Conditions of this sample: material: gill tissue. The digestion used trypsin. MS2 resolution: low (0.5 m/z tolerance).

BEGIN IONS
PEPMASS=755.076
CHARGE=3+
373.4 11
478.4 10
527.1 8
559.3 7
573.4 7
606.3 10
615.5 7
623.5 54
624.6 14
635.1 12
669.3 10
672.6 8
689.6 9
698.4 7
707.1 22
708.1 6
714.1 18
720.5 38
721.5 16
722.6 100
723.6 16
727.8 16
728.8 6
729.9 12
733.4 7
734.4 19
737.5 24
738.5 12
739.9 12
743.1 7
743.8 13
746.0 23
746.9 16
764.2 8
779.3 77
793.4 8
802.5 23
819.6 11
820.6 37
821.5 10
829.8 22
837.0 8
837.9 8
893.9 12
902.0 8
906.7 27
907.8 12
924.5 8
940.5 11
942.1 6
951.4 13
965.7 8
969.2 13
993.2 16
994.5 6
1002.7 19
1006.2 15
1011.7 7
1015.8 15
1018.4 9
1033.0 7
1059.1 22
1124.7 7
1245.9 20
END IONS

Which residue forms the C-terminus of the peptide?
Lysine, i.e. K.

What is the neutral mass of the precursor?
Take the m/z, subtract 1.00728, multiply what remains by 3, and you get 2262.206 Da.

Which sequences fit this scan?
{"SFELETLPTPELSVFEALLK": 0.99}

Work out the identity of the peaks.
{"373.4": "y3", "573.4": "y5", "720.5": "y6", "819.6": "y7", "906.7": "y8", "1245.9": "y11", "623.5": "y11++", "722.6": "y13++", "779.3": "y14++", "829.8": "y15++", "606.3": "b5", "820.6": "b7", "1059.1": "b19++", "837.0": "b15-H2O++", "802.5": "b7-H2O or y7-NH3", "1002.7": "b18++ or y9-NH3", "721.5": "y6 M+1", "821.5": "b7 M+1", "907.8": "y8 M+1"}

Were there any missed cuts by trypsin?
Missed cleavages: none.

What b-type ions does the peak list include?
b5, b7 and b19.

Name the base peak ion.
m/z 722.6, ion y13++, the last 13 residues (PTPELSVFEALLK), charge 2+.